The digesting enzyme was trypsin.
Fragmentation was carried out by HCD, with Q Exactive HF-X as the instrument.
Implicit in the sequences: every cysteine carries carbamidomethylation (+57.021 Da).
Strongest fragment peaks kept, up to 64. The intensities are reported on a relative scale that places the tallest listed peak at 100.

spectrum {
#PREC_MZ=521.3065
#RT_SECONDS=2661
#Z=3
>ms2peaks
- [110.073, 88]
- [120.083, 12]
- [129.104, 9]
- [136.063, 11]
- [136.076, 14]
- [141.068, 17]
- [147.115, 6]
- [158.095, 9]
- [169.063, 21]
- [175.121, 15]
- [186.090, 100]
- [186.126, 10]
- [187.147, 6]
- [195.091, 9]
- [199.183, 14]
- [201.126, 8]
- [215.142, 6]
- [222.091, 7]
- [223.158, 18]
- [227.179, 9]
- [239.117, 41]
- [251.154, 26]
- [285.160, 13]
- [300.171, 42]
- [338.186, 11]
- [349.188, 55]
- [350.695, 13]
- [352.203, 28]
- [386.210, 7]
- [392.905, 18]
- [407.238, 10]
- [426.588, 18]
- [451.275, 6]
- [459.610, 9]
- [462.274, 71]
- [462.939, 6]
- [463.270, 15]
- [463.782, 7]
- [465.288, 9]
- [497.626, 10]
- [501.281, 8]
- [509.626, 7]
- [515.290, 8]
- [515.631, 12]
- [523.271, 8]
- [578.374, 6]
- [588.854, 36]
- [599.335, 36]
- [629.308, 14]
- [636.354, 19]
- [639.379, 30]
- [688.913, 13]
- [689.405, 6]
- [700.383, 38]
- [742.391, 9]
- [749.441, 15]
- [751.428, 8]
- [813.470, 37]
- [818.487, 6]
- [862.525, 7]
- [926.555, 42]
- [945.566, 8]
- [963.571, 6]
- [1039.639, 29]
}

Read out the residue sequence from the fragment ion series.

The 3+ precursor ion, m/z 521.3065, has neutral mass 1560.898 Da.

In the y series, reading runs from the C-terminus and begins at water plus a proton (19.018):
y1 175.121: +156.103 = R
y3 349.188: +174.067 = a gap consistent with S + S
y4 462.274: +113.086 = L/I
y5 599.335: +137.061 = H
y6 700.383: +101.048 = T
y7 813.470: +113.087 = L/I
y8 926.555: +113.085 = L/I
y9 1039.639: +113.084 = L/I
Gap from the last y ion to MH+: 522.27 = a gap, left open

b ladder, read from the N-terminal end, beginning with a proton (1.007):
b2 186.090: +185.083 = tentatively A + N, or G + Q, order unknown
b3 285.160: +99.070 = V
b4 386.210: +101.050 = T
b5 523.271: +137.061 = H
b6 636.354: +113.083 = L/I
b7 749.441: +113.087 = L/I
b8 862.525: +113.084 = L/I
b9 963.571: +101.046 = T

Partial sequence: <gap 185.083>VTHLLLTHL<gap 174.067>R. Mass does not tell L from I, so L stands for either.

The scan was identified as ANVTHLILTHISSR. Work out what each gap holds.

AN weighs 185.080, for the gap of 185.083.
SS weighs 174.064, for the gap of 174.067.
Its calculated mass is 1560.874 Da, and the precursor gives 1560.898.

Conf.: 99%
Peak identities:
* 175.12 = y1 +R
* 349.19 = y3 +SS
* 462.27 = y4 +I
* 599.34 = y5 +H
* 300.17 = y5^2
* 700.38 = y6 +T
* 350.70 = y6^2
* 813.47 = y7 +L
* 407.24 = y7^2
* 926.56 = y8 +I
* 463.78 = y8^2
* 1039.64 = y9 +L
* 588.85 = y10^2 +H
* 639.38 = y11^2 +T
* 426.59 = y11^3
* 688.91 = y12^2 +V
* 459.61 = y12^3
* 497.63 = y13^3 +N
* 186.09 = b2 +AN
* 285.16 = b3 +V
* 386.21 = b4 +T
* 523.27 = b5 +H
* 636.35 = b6 +L
* 749.44 = b7 +I
* 862.53 = b8 +L
* 963.57 = b9 +T
* 169.06 = b2-NH3
* 945.57 = b9-H2O
* 158.10 = a2
* 515.63 = p-NH3^3
* 187.15 = int(LT-CO)
* 199.18 = int(LI-CO)
* 201.13 = int(VT)
* 215.14 = int(LT)
* 223.16 = int(HL-CO)
* 227.18 = int(LI)
* 239.12 = int(TH)
* 251.15 = int(HL)
* 338.19 = int(VTH)
* 352.20 = int(THL)
* 451.28 = int(VTHL)
* 465.29 = int(THLI)
* 110.07 = immonium H